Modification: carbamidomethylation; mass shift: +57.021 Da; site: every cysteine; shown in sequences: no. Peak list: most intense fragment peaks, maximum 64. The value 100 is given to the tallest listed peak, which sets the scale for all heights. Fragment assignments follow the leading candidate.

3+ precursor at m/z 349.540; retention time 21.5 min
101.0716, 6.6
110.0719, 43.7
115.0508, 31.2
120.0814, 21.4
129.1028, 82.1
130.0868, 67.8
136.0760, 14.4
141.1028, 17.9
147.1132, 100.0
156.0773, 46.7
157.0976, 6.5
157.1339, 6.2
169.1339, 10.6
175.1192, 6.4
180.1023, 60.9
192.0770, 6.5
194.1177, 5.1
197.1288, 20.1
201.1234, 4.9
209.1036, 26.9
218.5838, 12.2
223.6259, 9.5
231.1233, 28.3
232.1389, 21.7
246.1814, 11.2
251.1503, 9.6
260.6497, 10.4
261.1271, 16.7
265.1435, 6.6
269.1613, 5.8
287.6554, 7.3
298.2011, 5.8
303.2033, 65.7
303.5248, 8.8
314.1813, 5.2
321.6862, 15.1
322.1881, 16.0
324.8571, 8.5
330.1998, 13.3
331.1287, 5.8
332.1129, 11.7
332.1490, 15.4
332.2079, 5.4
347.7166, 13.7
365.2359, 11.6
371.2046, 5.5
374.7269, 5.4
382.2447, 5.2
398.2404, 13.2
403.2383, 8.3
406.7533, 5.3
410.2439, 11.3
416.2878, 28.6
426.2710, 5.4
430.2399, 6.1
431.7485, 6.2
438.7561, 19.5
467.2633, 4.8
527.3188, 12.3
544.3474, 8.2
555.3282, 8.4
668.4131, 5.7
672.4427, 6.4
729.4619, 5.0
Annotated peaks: y_1 = 147.1132, y_2 = 246.1814, y_3 = 303.2033, y_4 = 416.2878, y_5 = 544.3474, y_7²⁺ = 467.2633, b_2 = 261.1271, y_1-H2O = 129.1028, y_1-NH3 = 130.0868, y_5-NH3 = 527.3188, b_2-CH4SO = 197.1288, int. QIGV = 398.2404, Imm-Q = 101.0716
Candidate: LM[Oxidation]K[GG]QIGVK [0.99]
Modified residues: oxidation on M2 and a diglycine remnant of ubiquitin on K3
Intensity explained: 40%
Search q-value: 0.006
Protein match: Outer mitochondrial transmembrane helix translocase (ATAD1, Q8NBU5)
Residues: 58-65
Measured neutral mass: 1045.598 Da
Order not shown by the fragments: none

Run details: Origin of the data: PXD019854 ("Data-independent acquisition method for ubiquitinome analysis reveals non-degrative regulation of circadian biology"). The sample derives from Homo sapiens. Conditions of this sample: strain: U2OS; material: cells; treatment: MG132 (proteasome inhibitor); dose: 10 µM; time: 4 h; medium: DMEM with 10% fetal bovine serum; extract: diGly (K-ε-GG) antibody enrichment; fraction: pool P2. Digestion enzyme: trypsin. Mass spectrometer Q Exactive, fragmentation HCD.